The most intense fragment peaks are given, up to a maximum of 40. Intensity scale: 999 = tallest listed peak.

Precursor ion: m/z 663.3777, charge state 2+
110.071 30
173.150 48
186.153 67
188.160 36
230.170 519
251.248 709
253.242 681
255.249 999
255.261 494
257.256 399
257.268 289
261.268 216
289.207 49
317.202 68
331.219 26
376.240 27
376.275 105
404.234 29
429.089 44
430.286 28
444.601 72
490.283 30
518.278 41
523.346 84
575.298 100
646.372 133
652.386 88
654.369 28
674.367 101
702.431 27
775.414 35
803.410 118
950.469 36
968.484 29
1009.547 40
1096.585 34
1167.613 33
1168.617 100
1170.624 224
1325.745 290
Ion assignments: 376.28 is y1 | 523.35 is y2 | 652.39 is y3 | 1009.55 is y7 | 317.20 is b1 | 404.23 is b2 | 518.28 is b3 | 575.30 is b4 | 674.37 is b5 | 803.41 is b6 | 289.21 is a1 | 376.24 is a2 | 490.28 is a3 | 646.37 is a5 | 775.41 is a6 | 654.37 is prec-H2O^2+ | 1325.75 is prec | 230.17 is whole tag
Plausible peptides:
  (tmt)-SSNGVEFK(tmt)	0.90
Mods: a TMT 6/10/11-plex tag on the N-terminus and a TMT 6/10/11-plex tag on K8
Formula: C53[13C]8H98N12[15N]2O18
Bonds covered: 7 of 7
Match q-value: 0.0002
Protein: Non-selective voltage-gated ion channel VDAC2 (A0A3Q2G6M1)
Residues: 35-42
Taxon: Cyprinodon variegatus
Neutral mass: 1324.741 Da

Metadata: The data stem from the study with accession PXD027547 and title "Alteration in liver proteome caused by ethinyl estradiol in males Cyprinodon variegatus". The analysed material came from Cyprinodon variegatus. The digest was prepared with trypsin. Measured on LTQ Orbitrap Elite.